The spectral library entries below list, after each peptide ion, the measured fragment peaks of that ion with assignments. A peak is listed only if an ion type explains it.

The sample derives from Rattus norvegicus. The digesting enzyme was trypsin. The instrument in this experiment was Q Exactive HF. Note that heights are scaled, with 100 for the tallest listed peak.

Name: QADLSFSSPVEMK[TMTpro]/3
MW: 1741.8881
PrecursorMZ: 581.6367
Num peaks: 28
120.081 46 imm. F
167.081 16 internal SP-H2O
169.133 48 internal PV-CO
185.092 7 internal SP
197.128 21 internal PV
200.103 6 b(2)
201.123 7 internal LS
229.118 7 internal DL
297.119 8 b(3)-H2O
298.103 7 b(3)-NH3
305.214 14 cleaved tag
315.130 12 b(3)
326.171 15 internal PVE
411.187 7 b(4)-NH3
428.214 6 b(4)
433.310 6 y(1)-H2O
451.320 100 y(1)
497.235 14 b(5)-H2O
498.217 9 b(5)-NH3
515.246 15 b(5)
644.303 9 b(6)-H2O
693.392 18 y(3)-H2O
711.403 75 y(3)
731.335 11 b(7)-H2O
810.472 19 y(4)
818.367 14 b(8)-H2O
836.377 5 b(8)
907.524 12 y(5)
P(correct): 0.99

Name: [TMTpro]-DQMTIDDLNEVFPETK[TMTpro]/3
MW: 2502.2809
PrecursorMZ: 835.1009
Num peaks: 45
120.081 8 imm. F
199.108 5 internal PE-CO
201.123 3 internal ID-CO
216.098 2 internal NE-CO
226.082 6 internal NE-H2O
227.103 6 internal PE
228.134 3 internal LN
229.118 3 internal ID
244.093 9 internal NE
305.214 4 cleaved tag
328.150 2 internal PET
343.161 4 internal DLN
344.145 7 internal IDD
357.177 2 internal LNE
420.241 7 b(1)
445.192 4 internal TIDD
451.320 18 y(1)
458.188 2 internal DDLN
548.300 11 b(2)
552.368 27 y(2)
651.346 2 a(3)
663.400 4 y(3)-H2O
679.340 23 b(3)
681.410 15 y(3)
752.392 2 a(4)
760.452 7 y(4)-H2O
762.377 24 b(4)-H2O
778.463 100 y(4)
780.388 42 b(4)
865.473 4 a(5)
875.461 19 b(5)-H2O
893.472 25 b(5)
907.522 2 y(5)-H2O
925.531 34 y(5)
1008.499 17 b(6)
1024.600 4 y(6)
1105.515 7 b(7)-H2O
1123.526 58 b(7)
1218.603 2 b(8)-H2O
1236.611 19 b(8)
1332.639 2 b(9)-H2O
1350.653 6 b(9)
1461.681 6 b(10)-H2O
1479.696 48 b(10)
1578.764 3 b(11)
P(correct): 0.99